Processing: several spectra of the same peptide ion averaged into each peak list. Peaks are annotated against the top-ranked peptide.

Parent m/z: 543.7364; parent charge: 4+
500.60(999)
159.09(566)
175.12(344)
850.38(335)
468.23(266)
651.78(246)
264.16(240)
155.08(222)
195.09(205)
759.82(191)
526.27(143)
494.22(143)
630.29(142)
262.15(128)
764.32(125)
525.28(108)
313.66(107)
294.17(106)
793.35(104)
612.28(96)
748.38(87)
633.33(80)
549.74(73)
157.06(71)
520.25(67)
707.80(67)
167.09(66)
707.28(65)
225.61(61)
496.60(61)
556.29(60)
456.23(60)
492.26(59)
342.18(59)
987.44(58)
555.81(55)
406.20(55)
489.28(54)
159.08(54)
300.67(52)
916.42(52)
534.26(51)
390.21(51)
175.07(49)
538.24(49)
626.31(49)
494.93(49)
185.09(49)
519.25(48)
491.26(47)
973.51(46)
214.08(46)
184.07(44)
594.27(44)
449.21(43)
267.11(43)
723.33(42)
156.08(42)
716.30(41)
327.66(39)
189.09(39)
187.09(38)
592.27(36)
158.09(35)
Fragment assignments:
175.12,y1
262.15,y2
456.23,y4
630.29,y6
793.35,y7
850.38,y8
987.44,y9
494.22,y9(2+)
651.78,y12(2+)
716.30,y13(2+)
759.82,y14(2+)
294.17,b2
468.23,b4
327.66,b5(2+)
158.09,y1-17
549.74,y10-18(2+)
707.28,y13-18(2+)
225.61,b4-18(2+)
723.33,b6-18
157.06,int. SS-18
167.09,int. HG-28
175.07,int. SS
195.09,int. HG
267.11,int. EH
159.09,immonium W
707.80,y13-18(2+) 13C
Proposed peptide: RHSSWSEGEEHGYSSGHSR (prob. 99%)
Intensity explained: 50%
From protein: Filaggrin-2 (FLG2, Q5D862)

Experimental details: Species: Homo sapiens. Fragmentation was carried out by HCD.